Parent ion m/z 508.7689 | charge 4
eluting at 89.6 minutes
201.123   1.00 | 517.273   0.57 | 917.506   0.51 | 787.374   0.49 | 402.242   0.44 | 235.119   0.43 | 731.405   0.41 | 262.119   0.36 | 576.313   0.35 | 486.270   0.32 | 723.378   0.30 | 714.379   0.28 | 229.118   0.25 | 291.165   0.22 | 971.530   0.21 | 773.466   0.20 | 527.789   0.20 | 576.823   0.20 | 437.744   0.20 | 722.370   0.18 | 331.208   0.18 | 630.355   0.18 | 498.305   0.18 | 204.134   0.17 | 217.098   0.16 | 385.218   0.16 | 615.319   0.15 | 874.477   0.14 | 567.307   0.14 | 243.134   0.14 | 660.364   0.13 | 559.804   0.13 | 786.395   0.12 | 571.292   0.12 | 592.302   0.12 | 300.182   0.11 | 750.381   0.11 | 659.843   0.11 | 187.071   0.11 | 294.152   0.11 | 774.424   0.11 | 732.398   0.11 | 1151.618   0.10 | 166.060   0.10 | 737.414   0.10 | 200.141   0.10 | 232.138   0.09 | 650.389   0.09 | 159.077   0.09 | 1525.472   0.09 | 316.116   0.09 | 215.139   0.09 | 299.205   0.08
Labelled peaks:
y2+ +GK 204.134
y3+ +S 291.165
y6+ +FLV 650.389
y7+ +S 737.414
y8+ +H 874.477
y8++ 437.744
y9+ +P 971.530
y9++ 486.270
y10++ +F 559.804
y12++ +AE 659.843
b3+ +VRE 385.218
b4+ +L 498.305
b5++ +T 300.182
b6+ +D 714.379
y11-H2O++ 615.319
int. DAE 316.116
Call: VRELTDAEFPHSFLVSGK
Confidence: 99%
Close rivals: nothing close
Mods: none
Chemical formula: C92H142N24O28
Precursor mass error: +1.9 ppm
Bond coverage: 11 of 17
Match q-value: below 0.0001
Organism: Mus musculus

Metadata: Sample origin: Mus musculus. The proteins underwent trypsin digestion. Fragment spectra were generated by HCD and measured on Orbitrap Exploris 480.